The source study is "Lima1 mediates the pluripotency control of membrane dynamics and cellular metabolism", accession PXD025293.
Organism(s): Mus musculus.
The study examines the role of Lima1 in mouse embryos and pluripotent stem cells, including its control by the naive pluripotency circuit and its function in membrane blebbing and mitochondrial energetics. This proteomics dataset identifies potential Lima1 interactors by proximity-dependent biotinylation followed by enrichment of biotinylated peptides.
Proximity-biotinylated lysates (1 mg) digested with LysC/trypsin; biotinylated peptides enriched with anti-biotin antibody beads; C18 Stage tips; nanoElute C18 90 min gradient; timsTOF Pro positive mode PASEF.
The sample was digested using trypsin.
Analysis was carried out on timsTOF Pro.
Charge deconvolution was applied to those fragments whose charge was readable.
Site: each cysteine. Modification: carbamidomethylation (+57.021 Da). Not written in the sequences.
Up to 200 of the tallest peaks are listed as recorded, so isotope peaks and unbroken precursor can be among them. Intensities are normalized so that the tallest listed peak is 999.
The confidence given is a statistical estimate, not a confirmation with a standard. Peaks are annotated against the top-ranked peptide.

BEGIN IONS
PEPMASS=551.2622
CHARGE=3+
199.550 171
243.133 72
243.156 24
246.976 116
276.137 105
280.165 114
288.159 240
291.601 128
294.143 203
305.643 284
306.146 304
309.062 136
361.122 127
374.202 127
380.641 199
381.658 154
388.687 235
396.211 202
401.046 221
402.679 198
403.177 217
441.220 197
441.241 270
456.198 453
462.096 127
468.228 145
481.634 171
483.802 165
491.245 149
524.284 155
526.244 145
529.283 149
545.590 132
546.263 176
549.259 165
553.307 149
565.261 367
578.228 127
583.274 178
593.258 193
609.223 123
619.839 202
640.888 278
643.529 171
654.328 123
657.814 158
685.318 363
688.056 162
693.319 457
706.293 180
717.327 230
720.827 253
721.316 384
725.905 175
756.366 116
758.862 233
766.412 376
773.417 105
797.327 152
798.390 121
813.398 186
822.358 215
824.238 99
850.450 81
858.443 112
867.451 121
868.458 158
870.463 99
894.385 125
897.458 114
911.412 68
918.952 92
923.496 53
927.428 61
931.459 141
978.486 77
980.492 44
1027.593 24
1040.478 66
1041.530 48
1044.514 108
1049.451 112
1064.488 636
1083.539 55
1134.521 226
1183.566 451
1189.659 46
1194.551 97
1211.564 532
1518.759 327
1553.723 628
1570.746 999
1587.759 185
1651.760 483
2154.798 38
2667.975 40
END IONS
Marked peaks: 294.14 y2 +M[+15.9949]K, 441.22 y3 +F, 717.33 y5 +EF, 931.46 y7 +TL, 456.20 b4, 593.26 b5 +H, 721.32 b6 +Q, 822.36 b7 +T, 468.23 b8 2+ +L, 1064.49 b9 +E, 1211.56 b10 +F, 276.14 y2-H2O, 524.28 y4-CH4SO, 766.41 y6-CH4SO, 720.83 y11-NH3 2+, 402.68 b7-H2O 2+, 403.18 b7-NH3 2+, 565.26 a5, 693.32 a6, 1183.57 a10, 545.59 precursor-NH3 3+, 1651.76 precursor
Best hit: HGFNHQTLEFFM[+15.9949]K, confident
Mods: oxidation on M12 | Chemical formula: C76H106N20O20S | Precursor mass error: +2.1 ppm | Explained intensity: 35% | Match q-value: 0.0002 | From protein: CAAX prenyl protease 1 homolog (Zmpste24, Q80W54) | Location: 153-165 | Organism: Mus musculus | Residues the ladder does not order: H1-N4, M12-K13